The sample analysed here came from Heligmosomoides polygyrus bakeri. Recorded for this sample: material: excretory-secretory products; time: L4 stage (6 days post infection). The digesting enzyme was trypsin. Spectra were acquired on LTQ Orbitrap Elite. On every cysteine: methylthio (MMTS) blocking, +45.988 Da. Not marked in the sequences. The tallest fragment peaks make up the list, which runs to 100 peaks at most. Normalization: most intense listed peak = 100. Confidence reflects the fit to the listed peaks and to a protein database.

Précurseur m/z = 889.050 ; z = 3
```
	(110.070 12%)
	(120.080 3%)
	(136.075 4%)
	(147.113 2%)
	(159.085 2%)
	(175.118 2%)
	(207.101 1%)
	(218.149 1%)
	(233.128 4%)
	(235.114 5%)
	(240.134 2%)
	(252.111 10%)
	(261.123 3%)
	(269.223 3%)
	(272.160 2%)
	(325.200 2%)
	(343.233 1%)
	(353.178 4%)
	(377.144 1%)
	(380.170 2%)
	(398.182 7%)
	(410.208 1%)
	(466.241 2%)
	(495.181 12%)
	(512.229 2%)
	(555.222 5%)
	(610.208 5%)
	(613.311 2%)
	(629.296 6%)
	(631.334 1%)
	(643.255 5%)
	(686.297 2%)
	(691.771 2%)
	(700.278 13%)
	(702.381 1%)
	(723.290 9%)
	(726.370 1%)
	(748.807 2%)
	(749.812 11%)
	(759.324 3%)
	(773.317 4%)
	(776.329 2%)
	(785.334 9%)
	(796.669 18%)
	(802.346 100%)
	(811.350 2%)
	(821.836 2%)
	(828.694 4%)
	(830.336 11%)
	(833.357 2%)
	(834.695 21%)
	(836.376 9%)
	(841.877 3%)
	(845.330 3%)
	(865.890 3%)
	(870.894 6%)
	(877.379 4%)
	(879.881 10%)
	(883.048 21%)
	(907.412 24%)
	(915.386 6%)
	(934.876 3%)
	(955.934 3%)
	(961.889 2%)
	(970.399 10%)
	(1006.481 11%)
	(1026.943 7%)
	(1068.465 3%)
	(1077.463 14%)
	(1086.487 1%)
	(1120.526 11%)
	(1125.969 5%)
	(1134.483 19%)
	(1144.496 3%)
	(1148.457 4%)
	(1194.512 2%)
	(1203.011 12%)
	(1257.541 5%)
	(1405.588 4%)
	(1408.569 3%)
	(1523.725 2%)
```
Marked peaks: 175.118 y1, 495.181 y4, 610.208 y5, 723.290 y6, 836.376 y7, 907.412 y8, 1006.481 y9, 1120.526 y10, 629.296 y11^2+, 934.876 y16^2+, 970.399 y17^2+, 1026.943 y18^2+, 1077.463 y19^2+, 1134.483 y20^2+, 1203.011 y21^2+, 802.346 y21^3+, 834.695 y22^3+, 261.123 b2, 398.182 b3, 512.229 b4, 1408.569 b12, 773.317 b13^2+, 830.336 b14^2+, 879.881 b15^2+, 915.386 b16^2+, 961.889 y17-17^2+, 1068.465 y19-18^2+, 1125.969 y20-17^2+, 1194.512 y21-17^2+, 380.170 b3-18, 233.128 a2, 883.048 parent-18^3+, 252.111 internal HN, 466.241 internal HNTI, 110.070 imm H, 120.080 imm F, 136.075 imm Y
Putative peptide: YPHNTIAEAFCDHNVAIIDGNCR (99%)
Modified residues: only the fixed ones | Monoisotopic mass: 2664.1342 Da | Share of listed intensity explained: 72% | Bonds covered: 16 of 22 | Protein: Sushi domain-containing protein (HPBE_LOCUS9434, A0A183FPB0) | Species: Heligmosomoides polygyrus